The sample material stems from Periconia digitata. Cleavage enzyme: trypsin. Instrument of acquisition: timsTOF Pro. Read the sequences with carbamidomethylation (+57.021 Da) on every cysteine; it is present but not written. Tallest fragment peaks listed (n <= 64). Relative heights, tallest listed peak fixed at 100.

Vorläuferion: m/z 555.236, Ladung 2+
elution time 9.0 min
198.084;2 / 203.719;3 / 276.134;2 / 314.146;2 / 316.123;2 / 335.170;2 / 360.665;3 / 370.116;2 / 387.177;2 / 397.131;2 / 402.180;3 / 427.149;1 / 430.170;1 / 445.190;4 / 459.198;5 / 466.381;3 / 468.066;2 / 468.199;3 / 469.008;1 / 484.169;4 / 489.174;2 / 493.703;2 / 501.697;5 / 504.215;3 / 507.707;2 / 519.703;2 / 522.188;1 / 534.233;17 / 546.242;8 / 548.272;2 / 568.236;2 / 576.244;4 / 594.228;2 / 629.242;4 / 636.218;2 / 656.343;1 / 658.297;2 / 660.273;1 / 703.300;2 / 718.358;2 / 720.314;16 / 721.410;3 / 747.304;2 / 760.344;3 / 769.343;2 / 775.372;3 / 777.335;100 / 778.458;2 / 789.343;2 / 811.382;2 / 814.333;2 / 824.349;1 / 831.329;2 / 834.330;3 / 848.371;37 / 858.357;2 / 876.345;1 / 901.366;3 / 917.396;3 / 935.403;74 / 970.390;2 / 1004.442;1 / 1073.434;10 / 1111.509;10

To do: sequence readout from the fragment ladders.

Precursor m/z 555.236 at 2+ works out to 1108.457 Da neutral mass.

y series, reading in from the C-terminus, initial value water plus a proton (19.018):
y ion 534.233: +515.215 = residues not identified by this step
y ion 720.314: +186.081 = W
y ion 777.335: +57.021 = G
y ion 848.371: +71.036 = A
y ion 935.403: +87.032 = S
Final y -> MH+: 174.06 = tentatively S + S

b series | from N-terminus | start H+ (1.007):
b ion 576.244: +575.237 = residues not identified by this step
b ion 834.330: +258.086 = tentatively E + E
From the last b ion to the whole peptide (MH+ - H2O): 257.12 = perhaps A + W, or E + K (order unknown)

These steps get as far as (174.06 Da)SAGW(258.086 Da)(257.12 Da), leaving the gaps open.

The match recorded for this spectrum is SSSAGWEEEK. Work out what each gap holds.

174.06: SS, 174.064 by calculation
258.086: EE, 258.085 by calculation
257.12: EK, 257.138 by calculation
Peptide mass: 1108.467 Da (calculated).

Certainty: 99%
Explained peaks: 534.233 = y_4, 720.314 = y_5, 360.665 = y_5(2+), 777.335 = y_6, 848.371 = y_7, 935.403 = y_8, 468.199 = y_8(2+), 576.244 = b_6, 834.330 = b_8, 387.177 = y_3-H2O, 703.300 = y_5-NH3, 831.329 = y_7-NH3, 917.396 = y_8-H2O, 459.198 = y_8-H2O(2+), 1004.442 = y_9-H2O, 546.242 = prec-H2O(2+)